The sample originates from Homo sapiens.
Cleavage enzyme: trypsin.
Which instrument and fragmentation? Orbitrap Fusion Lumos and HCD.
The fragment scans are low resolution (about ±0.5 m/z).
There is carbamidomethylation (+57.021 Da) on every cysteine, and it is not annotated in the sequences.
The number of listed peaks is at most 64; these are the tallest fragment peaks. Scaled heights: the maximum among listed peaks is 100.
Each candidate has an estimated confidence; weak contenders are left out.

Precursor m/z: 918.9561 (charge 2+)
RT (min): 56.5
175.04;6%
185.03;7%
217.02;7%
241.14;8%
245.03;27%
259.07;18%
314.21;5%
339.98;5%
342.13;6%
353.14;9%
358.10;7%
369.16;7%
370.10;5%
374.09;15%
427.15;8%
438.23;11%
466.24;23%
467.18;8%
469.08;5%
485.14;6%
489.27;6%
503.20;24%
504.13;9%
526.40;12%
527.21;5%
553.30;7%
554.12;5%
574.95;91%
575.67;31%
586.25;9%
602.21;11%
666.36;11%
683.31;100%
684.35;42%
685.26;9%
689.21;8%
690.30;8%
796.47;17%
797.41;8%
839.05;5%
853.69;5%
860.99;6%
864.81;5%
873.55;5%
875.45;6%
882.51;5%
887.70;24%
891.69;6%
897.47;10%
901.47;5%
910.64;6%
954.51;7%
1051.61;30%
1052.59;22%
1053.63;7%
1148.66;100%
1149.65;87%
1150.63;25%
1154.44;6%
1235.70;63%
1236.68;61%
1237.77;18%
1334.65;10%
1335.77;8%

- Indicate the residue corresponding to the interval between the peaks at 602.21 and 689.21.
  The gap amounts to 87.00; the matching residue is serine (S) at residue mass 87.03.

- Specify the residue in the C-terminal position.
  Arginine, R.

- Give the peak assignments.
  [(175.04, "y1"), (489.27, "y5"), (586.25, "y6"), (683.31, "y7"), (796.47, "y8"), (954.51, "y10"), (1051.61, "y11"), (526.40, "y11++"), (1148.66, "y12"), (574.95, "y12++"), (1235.70, "y13"), (1334.65, "y14"), (245.03, "b2"), (374.09, "b3"), (503.20, "b4"), (602.21, "b5"), (689.21, "b6"), (1154.44, "b11"), (666.36, "y7-NH3"), (485.14, "b4-H2O"), (217.02, "a2"), (504.13, "b4 isotope"), (684.35, "y7 isotope"), (797.41, "y8 isotope"), (1052.59, "y11 isotope"), (1149.65, "y12 isotope"), (1236.68, "y13 isotope"), (1335.77, "y14 isotope")]

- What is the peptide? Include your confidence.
  DEEEVSPPSALPPGLGSR
Conf.: 0.99

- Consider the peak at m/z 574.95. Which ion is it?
  Peak m/z 574.95 -> y12++: the last 12 residues (PPSALPPGLGSR), charge 2+.

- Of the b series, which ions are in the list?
  b2, b3, b4, b5, b6 and b11.

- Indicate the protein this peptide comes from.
  Isoform 2 of Myosin-binding protein C, slow-type (MYBPC1, Q00872-2), residues 35 to 52 (other genes whose proteins hold it: 1).

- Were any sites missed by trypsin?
  Zero missed sites.